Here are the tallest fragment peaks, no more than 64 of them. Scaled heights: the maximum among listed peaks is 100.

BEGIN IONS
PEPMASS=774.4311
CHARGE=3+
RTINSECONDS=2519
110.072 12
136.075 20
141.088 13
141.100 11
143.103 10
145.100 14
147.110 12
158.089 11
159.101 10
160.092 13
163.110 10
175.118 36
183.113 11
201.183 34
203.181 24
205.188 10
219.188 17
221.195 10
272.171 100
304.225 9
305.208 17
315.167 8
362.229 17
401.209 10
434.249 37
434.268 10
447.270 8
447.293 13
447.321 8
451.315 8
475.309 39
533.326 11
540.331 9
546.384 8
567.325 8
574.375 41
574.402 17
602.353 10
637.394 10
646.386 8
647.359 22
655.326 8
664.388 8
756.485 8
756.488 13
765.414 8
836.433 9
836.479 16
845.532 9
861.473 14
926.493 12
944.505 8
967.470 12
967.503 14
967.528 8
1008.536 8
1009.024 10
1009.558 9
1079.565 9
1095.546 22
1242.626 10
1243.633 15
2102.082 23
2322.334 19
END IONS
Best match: [+304.2054]-EVNK[+304.2054]FQMAYSNLLR
Match confidence: 99%
Modifications: an iTRAQ 8-plex tag on the N-terminus and an iTRAQ 8-plex tag on K4
Chemical formula: C90[13C]14H169N27[15N]2O28S
Calculated mass: 2320.2823 Da
Precursor mass error: -4.7 ppm
Explained intensity: 26%
Backbone bonds with an ion: 9 of 13
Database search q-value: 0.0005
Protein match: Signal recognition particle 14 kDa protein (Srp14, P16254)
Protein positions: 75-88
Interpreted peaks: 175.118: y1, 602.353: y5, 765.414: y6, 967.503: y8, 1095.546: y9, 1242.626: y10, 944.505: y13(2+), 434.249: b1, 533.326: b2, 647.359: b3, 540.331: b4(2+), 158.089: y1-NH3, 1008.536: b12-H2O(2+), 1009.024: b12-NH3(2+), 136.075: imm(Y), 305.208: tag ion

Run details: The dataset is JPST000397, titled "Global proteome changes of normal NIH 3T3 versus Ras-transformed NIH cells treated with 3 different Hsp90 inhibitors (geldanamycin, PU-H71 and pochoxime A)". Sample source (organism): Mus musculus. Recorded for this sample: material: cultured fibroblast cells; time: 24 h treatment; medium: DMEM with 10% fetal bovine serum; mixed in run: normal NIH-3T3 and Ras-transformed NIH-3T3 cells treated with vehicle (DMSO), geldanamycin, PU-H71 or pochoxime A. Enzyme used for proteolysis: trypsin. Instrument for these spectra: TripleTOF 5600.